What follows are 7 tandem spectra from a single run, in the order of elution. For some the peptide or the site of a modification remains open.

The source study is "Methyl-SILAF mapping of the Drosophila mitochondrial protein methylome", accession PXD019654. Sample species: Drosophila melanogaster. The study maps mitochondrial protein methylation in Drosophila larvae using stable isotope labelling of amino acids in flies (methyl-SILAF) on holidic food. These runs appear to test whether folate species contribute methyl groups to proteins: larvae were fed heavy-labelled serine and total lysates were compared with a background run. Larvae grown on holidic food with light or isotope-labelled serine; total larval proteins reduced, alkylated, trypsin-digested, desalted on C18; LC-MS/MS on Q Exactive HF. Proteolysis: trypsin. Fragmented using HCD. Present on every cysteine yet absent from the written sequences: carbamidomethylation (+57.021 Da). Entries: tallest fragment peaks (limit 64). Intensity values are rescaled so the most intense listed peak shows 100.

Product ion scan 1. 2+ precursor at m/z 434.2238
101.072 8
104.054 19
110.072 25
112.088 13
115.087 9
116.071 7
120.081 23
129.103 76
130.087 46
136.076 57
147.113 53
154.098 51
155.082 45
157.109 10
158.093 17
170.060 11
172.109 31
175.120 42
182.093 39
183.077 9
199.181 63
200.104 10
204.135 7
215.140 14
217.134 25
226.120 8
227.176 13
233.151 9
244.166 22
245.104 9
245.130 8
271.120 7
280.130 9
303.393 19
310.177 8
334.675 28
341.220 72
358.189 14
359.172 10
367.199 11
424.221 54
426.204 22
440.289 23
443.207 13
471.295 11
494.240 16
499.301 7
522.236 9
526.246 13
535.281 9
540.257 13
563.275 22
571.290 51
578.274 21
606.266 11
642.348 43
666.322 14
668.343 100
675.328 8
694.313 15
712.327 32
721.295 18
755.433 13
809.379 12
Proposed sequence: QAPFGGYK 0.99
Calculated mass: 866.4287 Da | Specificity: one end was not made by the enzyme
Assignments:
101.072 8 a(1)
104.054 19 unknown
110.072 25 unknown
112.088 13 unknown
115.087 9 unknown
116.071 7 unknown
120.081 23 imm(F)
129.103 76 y(1)-H2O
130.087 46 y(1)-NH3
136.076 57 imm(Y)
147.113 53 y(1)
154.098 51 unknown
155.082 45 unknown
157.109 10 unknown
158.093 17 unknown
170.060 11 unknown
172.109 31 a(2)
175.120 42 unknown
182.093 39 b(2)-H2O
183.077 9 b(2)-NH3
199.181 63 unknown
200.104 10 b(2)
204.135 7 unknown
215.140 14 unknown
217.134 25 unknown
226.120 8 unknown
227.176 13 unknown
233.151 9 unknown
244.166 22 unknown
245.104 9 unknown
245.130 8 unknown
271.120 7 unknown
280.130 9 b(3)-NH3
303.393 19 unknown
310.177 8 y(2)
334.675 28 y(6) 2+
341.220 72 unknown
358.189 14 unknown
359.172 10 PFGG internal
367.199 11 y(3)
424.221 54 y(4)
426.204 22 unknown
440.289 23 unknown
443.207 13 unknown
471.295 11 unknown
494.240 16 unknown
499.301 7 unknown
522.236 9 PFGGY internal
526.246 13 unknown
535.281 9 unknown
540.257 13 b(6)-H2O
563.275 22 unknown
571.290 51 y(5)
578.274 21 unknown
606.266 11 unknown
642.348 43 unknown
666.322 14 unknown
668.343 100 y(6)
675.328 8 unknown
694.313 15 unknown
712.327 32 unknown
721.295 18 unknown
755.433 13 unknown
809.379 12 unknown

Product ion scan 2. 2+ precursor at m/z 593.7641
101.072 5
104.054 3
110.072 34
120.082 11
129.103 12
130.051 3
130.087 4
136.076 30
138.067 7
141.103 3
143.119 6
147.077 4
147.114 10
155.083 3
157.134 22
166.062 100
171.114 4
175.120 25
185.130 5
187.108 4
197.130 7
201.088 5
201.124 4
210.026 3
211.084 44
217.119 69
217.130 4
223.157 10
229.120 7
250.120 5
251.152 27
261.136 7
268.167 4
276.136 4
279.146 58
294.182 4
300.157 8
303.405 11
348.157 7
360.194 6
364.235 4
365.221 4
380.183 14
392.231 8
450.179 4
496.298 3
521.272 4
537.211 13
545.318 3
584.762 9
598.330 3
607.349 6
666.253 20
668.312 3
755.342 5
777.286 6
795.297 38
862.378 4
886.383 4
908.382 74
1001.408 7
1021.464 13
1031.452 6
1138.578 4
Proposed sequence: (+27.99)-HILEESCDR 0.85
Calculated mass: 1185.5084 Da
Assignments:
101.072 5 unknown
104.054 3 unknown
110.072 34 imm(H)
120.082 11 unknown
129.103 12 unknown
130.051 3 unknown
130.087 4 unknown
136.076 30 unknown
138.067 7 a(1)
141.103 3 unknown
143.119 6 unknown
147.077 4 unknown
147.114 10 unknown
155.083 3 unknown
157.134 22 unknown
166.062 100 b(1)
171.114 4 unknown
175.120 25 y(1)
185.130 5 unknown
187.108 4 unknown
197.130 7 unknown
201.088 5 unknown
201.124 4 unknown
210.026 3 unknown
211.084 44 unknown
217.119 69 unknown
217.130 4 unknown
223.157 10 unknown
229.120 7 unknown
250.120 5 unknown
251.152 27 a(2)
261.136 7 unknown
268.167 4 unknown
276.136 4 unknown
279.146 58 b(2)
294.182 4 unknown
300.157 8 unknown
303.405 11 unknown
348.157 7 unknown
360.194 6 unknown
364.235 4 a(3)
365.221 4 unknown
380.183 14 unknown
392.231 8 b(3)
450.179 4 y(3)
496.298 3 unknown
521.272 4 b(4)
537.211 13 y(4)
545.318 3 unknown
584.762 9 p-H2O 2+
598.330 3 unknown
607.349 6 unknown
666.253 20 y(5)
668.312 3 unknown
755.342 5 unknown
777.286 6 y(6)-H2O
795.297 38 y(6)
862.378 4 unknown
886.383 4 unknown
908.382 74 y(7)
1001.408 7 unknown
1021.464 13 y(8)
1031.452 6 unknown
1138.578 4 unknown

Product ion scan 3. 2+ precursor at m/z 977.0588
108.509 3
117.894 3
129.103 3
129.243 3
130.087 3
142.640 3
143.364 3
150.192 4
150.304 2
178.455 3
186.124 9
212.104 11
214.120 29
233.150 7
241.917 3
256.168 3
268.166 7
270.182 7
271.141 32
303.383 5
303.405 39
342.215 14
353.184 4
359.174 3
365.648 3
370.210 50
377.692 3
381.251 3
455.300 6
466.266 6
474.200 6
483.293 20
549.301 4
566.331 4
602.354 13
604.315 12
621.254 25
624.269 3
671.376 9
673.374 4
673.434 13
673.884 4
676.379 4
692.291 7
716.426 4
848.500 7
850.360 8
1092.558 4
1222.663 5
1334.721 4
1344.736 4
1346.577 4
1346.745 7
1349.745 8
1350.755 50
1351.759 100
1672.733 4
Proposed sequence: no peptide assigned

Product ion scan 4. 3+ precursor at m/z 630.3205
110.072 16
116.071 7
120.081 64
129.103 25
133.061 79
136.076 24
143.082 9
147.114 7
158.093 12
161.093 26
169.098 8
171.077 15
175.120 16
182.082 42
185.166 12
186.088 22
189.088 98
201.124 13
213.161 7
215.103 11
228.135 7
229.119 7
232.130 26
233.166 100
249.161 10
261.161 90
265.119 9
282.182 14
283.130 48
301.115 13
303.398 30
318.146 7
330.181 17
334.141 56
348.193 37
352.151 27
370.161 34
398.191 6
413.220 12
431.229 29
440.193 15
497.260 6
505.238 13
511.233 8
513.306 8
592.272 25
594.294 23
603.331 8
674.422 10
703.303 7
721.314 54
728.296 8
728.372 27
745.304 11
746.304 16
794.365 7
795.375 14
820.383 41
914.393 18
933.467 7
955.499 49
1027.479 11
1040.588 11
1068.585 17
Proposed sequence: VRVNGSDLNIVESGSGER isolated at M+1 0.90
Calculated mass: 1886.9446 Da
Assignments:
110.072 16 unknown
116.071 7 unknown
120.081 64 unknown
129.103 25 unknown
133.061 79 unknown
136.076 24 unknown
143.082 9 unknown
147.114 7 unknown
158.093 12 y(1)-NH3
161.093 26 unknown
169.098 8 unknown
171.077 15 unknown
175.120 16 y(1)
182.082 42 unknown
185.166 12 unknown
186.088 22 unknown
189.088 98 unknown
201.124 13 unknown
213.161 7 unknown
215.103 11 unknown
228.135 7 unknown
229.119 7 unknown
232.130 26 unknown
233.166 100 unknown
249.161 10 unknown
261.161 90 unknown
265.119 9 unknown
282.182 14 unknown
283.130 48 unknown
301.115 13 unknown
303.398 30 unknown
318.146 7 unknown
330.181 17 unknown
334.141 56 unknown
348.193 37 unknown
352.151 27 y(7)-H2O 2+
370.161 34 unknown
398.191 6 unknown
413.220 12 unknown
431.229 29 unknown
440.193 15 unknown
497.260 6 unknown
505.238 13 y(5)
511.233 8 unknown
513.306 8 unknown
592.272 25 y(6)
594.294 23 unknown
603.331 8 unknown
674.422 10 unknown
703.303 7 y(7)-H2O
721.314 54 y(7)
728.296 8 unknown
728.372 27 b(7)
745.304 11 unknown
746.304 16 unknown
794.365 7 unknown
795.375 14 unknown
820.383 41 y(8)
914.393 18 unknown
933.467 7 y(9)
955.499 49 b(9)
1027.479 11 unknown
1040.588 11 a(10)
1068.585 17 b(10)

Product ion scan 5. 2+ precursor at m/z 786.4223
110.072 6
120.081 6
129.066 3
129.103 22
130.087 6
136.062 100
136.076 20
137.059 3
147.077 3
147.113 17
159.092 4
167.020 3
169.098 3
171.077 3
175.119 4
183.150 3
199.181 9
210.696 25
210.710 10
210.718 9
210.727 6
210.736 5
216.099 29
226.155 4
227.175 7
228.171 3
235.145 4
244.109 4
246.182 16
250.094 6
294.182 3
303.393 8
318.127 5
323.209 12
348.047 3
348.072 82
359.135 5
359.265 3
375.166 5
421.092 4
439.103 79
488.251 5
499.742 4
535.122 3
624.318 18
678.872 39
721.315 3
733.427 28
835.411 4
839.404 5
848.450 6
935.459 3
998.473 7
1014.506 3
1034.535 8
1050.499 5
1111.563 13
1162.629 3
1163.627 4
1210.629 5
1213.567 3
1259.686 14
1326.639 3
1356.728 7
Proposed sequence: TNPPKWDPNYIVK 0.99
Calculated mass: 1570.8144 Da | Specificity: one end was not made by the enzyme
Assignments:
110.072 6 unknown
120.081 6 unknown
129.066 3 unknown
129.103 22 y(1)-H2O
130.087 6 y(1)-NH3
136.062 100 unknown
136.076 20 imm(Y)
137.059 3 unknown
147.077 3 unknown
147.113 17 y(1)
159.092 4 imm(W)
167.020 3 unknown
169.098 3 unknown
171.077 3 unknown
175.119 4 unknown
183.150 3 unknown
199.181 9 unknown
210.696 25 unknown
210.710 10 unknown
210.718 9 unknown
210.727 6 unknown
210.736 5 unknown
216.099 29 b(2)
226.155 4 unknown
227.175 7 unknown
228.171 3 y(2)-H2O
235.145 4 unknown
244.109 4 unknown
246.182 16 y(2)
250.094 6 unknown
294.182 3 unknown
303.393 8 unknown
318.127 5 unknown
323.209 12 PPK internal
348.047 3 unknown
348.072 82 unknown
359.135 5 unknown
359.265 3 y(3)
375.166 5 PNY internal
421.092 4 unknown
439.103 79 unknown
488.251 5 PNYI internal
499.742 4 unknown
535.122 3 unknown
624.318 18 PPKWD internal
678.872 39 y(11) 2+
721.315 3 unknown
733.427 28 y(6)
835.411 4 unknown
839.404 5 b(7)
848.450 6 y(7)
935.459 3 unknown
998.473 7 unknown
1014.506 3 unknown
1034.535 8 y(8)
1050.499 5 b(9)
1111.563 13 unknown
1162.629 3 y(9)
1163.627 4 y(9) 13C
1210.629 5 unknown
1213.567 3 b(10)
1259.686 14 y(10)
1326.639 3 unknown
1356.728 7 y(11)

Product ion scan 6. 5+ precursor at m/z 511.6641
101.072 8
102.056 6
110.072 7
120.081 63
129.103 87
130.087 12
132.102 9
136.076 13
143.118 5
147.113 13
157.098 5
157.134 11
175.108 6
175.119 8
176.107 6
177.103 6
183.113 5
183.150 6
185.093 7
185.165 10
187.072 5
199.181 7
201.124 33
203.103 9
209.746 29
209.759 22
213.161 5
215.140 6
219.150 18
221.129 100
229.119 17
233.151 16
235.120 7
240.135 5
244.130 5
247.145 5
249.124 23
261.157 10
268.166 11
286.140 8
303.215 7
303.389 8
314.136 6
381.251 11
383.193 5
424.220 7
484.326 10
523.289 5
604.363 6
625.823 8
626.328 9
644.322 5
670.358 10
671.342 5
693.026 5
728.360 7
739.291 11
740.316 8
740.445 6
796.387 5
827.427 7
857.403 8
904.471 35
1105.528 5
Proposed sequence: TFVEGVGDKGDVVSMKPHFVYNK isolated at M+1 0.90
Calculated mass: 2552.2733 Da
Assignments:
101.072 8 unknown
102.056 6 imm(E)
110.072 7 imm(H)
120.081 63 imm(F)
129.103 87 y(1)-H2O
130.087 12 y(1)-NH3
132.102 9 unknown
136.076 13 imm(Y)
143.118 5 unknown
147.113 13 y(1)
157.098 5 unknown
157.134 11 unknown
175.108 6 unknown
175.119 8 unknown
176.107 6 unknown
177.103 6 unknown
183.113 5 unknown
183.150 6 unknown
185.093 7 unknown
185.165 10 unknown
187.072 5 unknown
199.181 7 unknown
201.124 33 unknown
203.103 9 unknown
209.746 29 unknown
209.759 22 unknown
213.161 5 unknown
215.140 6 unknown
219.150 18 unknown
221.129 100 a(2)
229.119 17 unknown
233.151 16 unknown
235.120 7 unknown
240.135 5 unknown
244.130 5 y(2)-NH3
247.145 5 unknown
249.124 23 b(2)
261.157 10 y(2)
268.166 11 unknown
286.140 8 VEG internal
303.215 7 unknown
303.389 8 unknown
314.136 6 unknown
381.251 11 unknown
383.193 5 unknown
424.220 7 y(3)
484.326 10 unknown
523.289 5 y(4)
604.363 6 unknown
625.823 8 y(10) 2+
626.328 9 y(10) 2+ 13C
644.322 5 PHFVY internal
670.358 10 y(5)
671.342 5 unknown
693.026 5 y(19) 3+
728.360 7 unknown
739.291 11 unknown
740.316 8 unknown
740.445 6 unknown
796.387 5 unknown
827.427 7 unknown
857.403 8 unknown
904.471 35 y(7)
1105.528 5 b(11)

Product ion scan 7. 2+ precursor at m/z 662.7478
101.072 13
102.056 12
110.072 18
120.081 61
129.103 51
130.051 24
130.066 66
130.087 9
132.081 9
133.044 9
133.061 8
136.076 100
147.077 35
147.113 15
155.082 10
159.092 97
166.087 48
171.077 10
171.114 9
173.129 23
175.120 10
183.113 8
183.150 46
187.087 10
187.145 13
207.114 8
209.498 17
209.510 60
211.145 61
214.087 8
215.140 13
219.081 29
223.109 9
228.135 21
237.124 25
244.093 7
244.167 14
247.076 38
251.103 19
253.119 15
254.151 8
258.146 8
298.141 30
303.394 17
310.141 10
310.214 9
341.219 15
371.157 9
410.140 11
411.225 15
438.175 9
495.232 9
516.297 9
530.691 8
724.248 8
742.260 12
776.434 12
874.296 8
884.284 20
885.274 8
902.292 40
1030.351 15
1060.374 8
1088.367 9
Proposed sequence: DQGHCGSCWAF 0.99
Calculated mass: 1323.4761 Da | Specificity: one end was not made by the enzyme
Assignments:
101.072 13 imm(Q)
102.056 12 unknown
110.072 18 imm(H)
120.081 61 imm(F)
129.103 51 unknown
130.051 24 unknown
130.066 66 unknown
130.087 9 unknown
132.081 9 unknown
133.044 9 imm(C(cam))
133.061 8 unknown
136.076 100 unknown
147.077 35 unknown
147.113 15 unknown
155.082 10 unknown
159.092 97 imm(W)
166.087 48 y(1)
171.077 10 unknown
171.114 9 unknown
173.129 23 unknown
175.120 10 unknown
183.113 8 unknown
183.150 46 unknown
187.087 10 unknown
187.145 13 unknown
207.114 8 unknown
209.498 17 unknown
209.510 60 unknown
211.145 61 unknown
214.087 8 unknown
215.140 13 unknown
219.081 29 unknown
223.109 9 unknown
228.135 21 unknown
237.124 25 y(2)
244.093 7 b(2)
244.167 14 unknown
247.076 38 unknown
251.103 19 unknown
253.119 15 unknown
254.151 8 unknown
258.146 8 unknown
298.141 30 unknown
303.394 17 unknown
310.141 10 unknown
310.214 9 unknown
341.219 15 unknown
371.157 9 unknown
410.140 11 unknown
411.225 15 unknown
438.175 9 b(4)
495.232 9 unknown
516.297 9 unknown
530.691 8 unknown
724.248 8 b(7)-H2O
742.260 12 b(7)
776.434 12 unknown
874.296 8 a(8)
884.284 20 b(8)-H2O
885.274 8 unknown
902.292 40 b(8)
1030.351 15 unknown
1060.374 8 a(9)
1088.367 9 b(9)